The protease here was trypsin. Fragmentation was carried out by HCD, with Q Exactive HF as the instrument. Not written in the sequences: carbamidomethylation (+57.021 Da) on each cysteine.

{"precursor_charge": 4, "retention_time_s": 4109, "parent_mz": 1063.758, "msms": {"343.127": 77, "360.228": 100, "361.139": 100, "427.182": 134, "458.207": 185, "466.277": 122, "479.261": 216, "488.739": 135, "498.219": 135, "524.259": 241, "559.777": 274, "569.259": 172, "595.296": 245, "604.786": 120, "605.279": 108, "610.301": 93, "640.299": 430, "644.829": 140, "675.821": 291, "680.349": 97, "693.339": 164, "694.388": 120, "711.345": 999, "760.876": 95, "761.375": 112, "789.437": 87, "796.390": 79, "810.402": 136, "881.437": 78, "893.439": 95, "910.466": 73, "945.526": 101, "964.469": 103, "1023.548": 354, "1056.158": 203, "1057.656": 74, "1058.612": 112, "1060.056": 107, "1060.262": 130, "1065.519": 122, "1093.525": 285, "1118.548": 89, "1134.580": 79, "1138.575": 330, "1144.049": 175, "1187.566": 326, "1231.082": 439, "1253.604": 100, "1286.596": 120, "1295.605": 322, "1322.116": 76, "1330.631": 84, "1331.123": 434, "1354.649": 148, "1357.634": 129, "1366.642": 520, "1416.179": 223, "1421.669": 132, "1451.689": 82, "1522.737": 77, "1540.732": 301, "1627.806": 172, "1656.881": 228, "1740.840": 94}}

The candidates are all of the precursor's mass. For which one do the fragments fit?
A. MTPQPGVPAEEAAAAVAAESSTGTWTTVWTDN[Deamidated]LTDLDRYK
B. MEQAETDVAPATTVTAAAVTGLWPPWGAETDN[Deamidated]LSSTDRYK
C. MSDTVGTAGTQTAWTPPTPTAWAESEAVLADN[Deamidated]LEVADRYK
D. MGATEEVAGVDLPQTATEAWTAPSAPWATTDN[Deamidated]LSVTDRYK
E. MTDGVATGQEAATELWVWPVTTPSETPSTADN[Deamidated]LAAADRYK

A

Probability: 98%
Ions assigned: 711.345 = b7; 1366.642 = y24^2; 1231.082 = y21^2; 1331.123 = y23^2; 1023.548 = y8; 1138.575 = y9; 1187.566 = y20^2; 1295.605 = y22^2; 1540.732 = y12; 1093.525 = y18^2; 1416.179 = y25^2; 479.261 = PQPGV internal; 458.207 = b4; 1144.049 = y19^2; 569.259 = PAEEAA internal; 693.339 = b7-18; 1354.649 = y11; 498.219 = PAEEA internal; 427.182 = PAEE internal; 1421.669 = b15; 1357.634 = y24-18^2; 466.277 = y3; 1286.596 = y22-18^2; 694.388 = y5; 1253.604 = y10; 893.439 = y7-17; 1740.840 = y14; 1451.689 = y26^2; 1522.737 = y28^2; 1322.116 = y23-18^2; 910.466 = y7